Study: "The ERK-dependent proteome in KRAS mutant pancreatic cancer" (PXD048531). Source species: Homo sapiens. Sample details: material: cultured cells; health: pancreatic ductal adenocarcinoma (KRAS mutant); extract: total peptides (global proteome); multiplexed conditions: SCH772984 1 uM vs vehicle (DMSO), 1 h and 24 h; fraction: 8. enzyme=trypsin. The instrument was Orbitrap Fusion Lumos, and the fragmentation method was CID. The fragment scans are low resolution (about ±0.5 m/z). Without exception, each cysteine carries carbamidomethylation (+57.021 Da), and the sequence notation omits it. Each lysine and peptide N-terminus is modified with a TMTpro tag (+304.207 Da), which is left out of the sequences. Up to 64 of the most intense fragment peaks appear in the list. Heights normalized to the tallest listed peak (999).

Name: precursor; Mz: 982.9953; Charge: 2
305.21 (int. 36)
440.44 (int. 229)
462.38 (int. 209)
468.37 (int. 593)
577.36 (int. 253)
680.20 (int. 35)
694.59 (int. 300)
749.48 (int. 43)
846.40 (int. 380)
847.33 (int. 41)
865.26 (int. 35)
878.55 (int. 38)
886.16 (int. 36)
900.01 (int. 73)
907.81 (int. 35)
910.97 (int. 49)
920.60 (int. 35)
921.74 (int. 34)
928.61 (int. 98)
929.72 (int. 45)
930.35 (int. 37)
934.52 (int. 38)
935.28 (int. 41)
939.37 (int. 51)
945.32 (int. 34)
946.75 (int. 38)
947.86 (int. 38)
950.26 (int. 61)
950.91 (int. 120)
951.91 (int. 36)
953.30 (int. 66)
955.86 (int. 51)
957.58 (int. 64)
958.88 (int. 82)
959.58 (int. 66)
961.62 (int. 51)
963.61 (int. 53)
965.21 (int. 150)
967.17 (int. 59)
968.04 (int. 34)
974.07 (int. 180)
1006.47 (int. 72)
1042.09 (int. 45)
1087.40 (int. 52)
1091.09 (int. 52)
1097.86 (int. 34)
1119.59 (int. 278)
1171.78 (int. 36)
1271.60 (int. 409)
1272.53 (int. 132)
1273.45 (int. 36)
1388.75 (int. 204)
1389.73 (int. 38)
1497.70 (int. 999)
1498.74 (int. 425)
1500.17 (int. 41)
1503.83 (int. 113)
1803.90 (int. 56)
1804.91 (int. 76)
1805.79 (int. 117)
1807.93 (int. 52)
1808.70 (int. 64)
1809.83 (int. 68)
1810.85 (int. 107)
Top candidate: YPEPSGALPGDDLSSR (prob. 0.99)
Precursor mass error: -2.6 ppm
Bonds covered: 8 of 15
Fragment matches: [(440.44, "a1"), (462.38, "y4"), (468.37, "b1"), (577.36, "y5"), (694.59, "b3"), (749.48, "y7"), (846.40, "y8"), (847.33, "y8 isotope"), (878.55, "b5"), (959.58, "y9"), (974.07, "prec-18(2+)"), (1006.47, "b7"), (1087.40, "y11"), (1119.59, "b8"), (1271.60, "y13"), (1272.53, "y13 isotope"), (1388.75, "b11"), (1389.73, "b11 isotope"), (1497.70, "y15"), (1498.74, "y15 isotope"), (1503.83, "b12")]